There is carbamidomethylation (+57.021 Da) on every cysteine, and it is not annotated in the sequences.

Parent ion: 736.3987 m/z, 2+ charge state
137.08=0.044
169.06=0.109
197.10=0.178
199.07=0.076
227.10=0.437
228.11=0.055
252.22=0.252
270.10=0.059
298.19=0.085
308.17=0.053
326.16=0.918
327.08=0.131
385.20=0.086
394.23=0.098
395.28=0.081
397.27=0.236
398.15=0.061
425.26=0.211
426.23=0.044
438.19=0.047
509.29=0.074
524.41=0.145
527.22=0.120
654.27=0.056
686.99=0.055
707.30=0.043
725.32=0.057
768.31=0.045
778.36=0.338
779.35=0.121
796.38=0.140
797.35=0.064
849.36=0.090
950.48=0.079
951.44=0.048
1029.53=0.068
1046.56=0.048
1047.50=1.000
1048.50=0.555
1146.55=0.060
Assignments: y2 +PK(+8.01) = 252.22, y4 +AA = 394.23, y5 +D = 509.29, y8 +PAT = 778.36, y9 +A = 849.36, y10 +T = 950.48, y11 +P = 1047.50, y11^2+ = 524.41, y12 +V = 1146.55, y14^2+ +PE = 686.99, b2 +VP = 197.10, b3 +E = 326.16, b4 +V = 425.26, y1-18 = 137.08, y11-18 = 1029.53, b3-18 = 308.17, a2 = 169.06, a3 = 298.19, a4 = 397.27, b4 isotope = 426.23, y8 isotope = 779.35, y10 isotope = 951.44, y11 isotope = 1048.50
Sequences that fit:
1. VPEVPTAPATDAAPK(+8.01): confident
PTMs: a heavy SILAC label on K15
Monoisotopic mass: 1470.7810 Da
Explained intensity: 75%
Protein match: Septin-9 (SEPTIN9, Q9UHD8)
Taxon: Homo sapiens

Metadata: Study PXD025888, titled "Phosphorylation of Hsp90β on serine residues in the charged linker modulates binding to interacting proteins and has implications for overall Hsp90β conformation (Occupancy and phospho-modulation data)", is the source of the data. Derived from Homo sapiens. The instrument used was Orbitrap Fusion. Expect fragment mass errors of up to 0.5 m/z.